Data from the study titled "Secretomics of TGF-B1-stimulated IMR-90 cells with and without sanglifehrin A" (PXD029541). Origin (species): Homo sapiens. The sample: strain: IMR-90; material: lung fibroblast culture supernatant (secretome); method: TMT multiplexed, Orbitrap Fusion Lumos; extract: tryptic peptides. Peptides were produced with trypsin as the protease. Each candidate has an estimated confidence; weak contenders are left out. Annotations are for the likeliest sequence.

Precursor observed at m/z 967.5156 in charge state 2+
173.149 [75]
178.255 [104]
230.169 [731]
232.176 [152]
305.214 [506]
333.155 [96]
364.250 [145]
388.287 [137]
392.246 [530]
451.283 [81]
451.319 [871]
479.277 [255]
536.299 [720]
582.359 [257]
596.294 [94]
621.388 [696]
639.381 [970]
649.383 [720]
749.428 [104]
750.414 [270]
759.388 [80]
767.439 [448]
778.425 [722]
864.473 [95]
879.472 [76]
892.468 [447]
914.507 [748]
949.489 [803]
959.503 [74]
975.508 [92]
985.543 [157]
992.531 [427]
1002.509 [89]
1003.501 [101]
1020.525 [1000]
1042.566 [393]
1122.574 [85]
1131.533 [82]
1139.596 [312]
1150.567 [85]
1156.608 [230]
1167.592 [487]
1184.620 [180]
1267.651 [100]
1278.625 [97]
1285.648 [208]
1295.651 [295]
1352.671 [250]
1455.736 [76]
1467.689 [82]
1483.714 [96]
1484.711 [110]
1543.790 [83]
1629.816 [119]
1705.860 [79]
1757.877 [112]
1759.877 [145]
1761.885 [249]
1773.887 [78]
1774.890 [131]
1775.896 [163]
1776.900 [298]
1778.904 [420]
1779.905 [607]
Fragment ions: 451.319 y1 +K(+304.21); 582.359 y2 +M; 639.381 y3 +G; 767.439 y4 +Q; 914.507 y5 +F; 985.543 y6 +A; 1042.566 y7 +G; 1156.608 y8 +N; 1285.648 y9 +E; 392.246 b1 +(+304.21)-S; 479.277 b2 +S; 536.299 b3 +G; 649.383 b4 +I; 778.425 b5 +E; 892.468 b6 +N; 949.489 b7 +G; 1020.525 b8 +A; 1167.592 b9 +F; 1295.651 b10 +Q; 1352.671 b11 +G; 1483.714 b12 +M; 749.428 y4-H2O; 750.414 y4-NH3; 1002.509 b8-H2O; 1003.501 b8-NH3; 1150.567 b9-NH3; 1278.625 b10-NH3; 364.250 a1; 451.283 a2; 621.388 a4; 864.473 a6; 992.531 a8; 1139.596 a9; 1267.651 a10; 333.155 FQG internal; 305.214 cleaved tag; 1484.711 b12 13C
Proposed sequence: (+304.21)-SSGIENGAFQGMK(+304.21) 99%
Modified residues: a TMTpro tag on the N-terminus and a TMTpro tag on K13; Calculated monoisotopic mass: 1933.0224 Da; Matched intensity: 75%; Backbone bonds with an ion: 12 of 12; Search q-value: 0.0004; Source protein: Decorin (DCN, P07585); Protein positions: 188-200; Precursor neutral mass: 1933.017 Da